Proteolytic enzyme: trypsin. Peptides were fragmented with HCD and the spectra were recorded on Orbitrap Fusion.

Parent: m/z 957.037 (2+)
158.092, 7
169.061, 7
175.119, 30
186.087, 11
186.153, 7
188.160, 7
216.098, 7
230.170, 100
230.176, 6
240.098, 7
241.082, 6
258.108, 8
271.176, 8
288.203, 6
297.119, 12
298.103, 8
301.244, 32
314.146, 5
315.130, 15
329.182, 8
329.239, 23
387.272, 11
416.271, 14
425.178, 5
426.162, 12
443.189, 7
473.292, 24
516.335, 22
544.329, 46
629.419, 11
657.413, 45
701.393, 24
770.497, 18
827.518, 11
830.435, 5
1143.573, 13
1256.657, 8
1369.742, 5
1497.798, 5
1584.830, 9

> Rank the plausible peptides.
(tmt)-VSGALLGQQEGQEVLR - 0.99

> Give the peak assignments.
175.119 [y1 +R], 288.203 [y2 +L], 387.272 [y3 +V], 701.393 [y6 +GQE], 830.435 [y7 +E], 1143.573 [y10 +GQQ], 1256.657 [y11 +L], 1369.742 [y12 +L], 1497.798 [y14 +GA], 1584.830 [y15 +S], 329.239 [b1 +(tmt)-V], 416.271 [b2 +S], 473.292 [b3 +G], 544.329 [b4 +A], 657.413 [b5 +L], 770.497 [b6 +L], 827.518 [b7 +G], 158.092 [y1-NH3], 271.176 [y2-NH3], 301.244 [a1], 516.335 [a4], 629.419 [a5], 186.087 [int GQ], 216.098 [int SGA], 240.098 [int QE-H2O], 258.108 [int QE], 297.119 [int QEG-H2O], 314.146 [int GQQ], 315.130 [int QEG], 329.182 [int SGAL], 443.189 [int GQQE], 230.170 [whole tag]

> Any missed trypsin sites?
There are none.

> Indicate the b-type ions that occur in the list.
b1, b2, b3, b4, b5, b6 and b7.

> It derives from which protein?
SKI3 subunit of superkiller complex (Skic3, D3ZL50), residues 739 to 754 (not unique: other genes encoding it, 1).

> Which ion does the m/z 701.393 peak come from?
It is y6 at m/z 701.393: the last 6 residues (GQEVLR), charge 1+.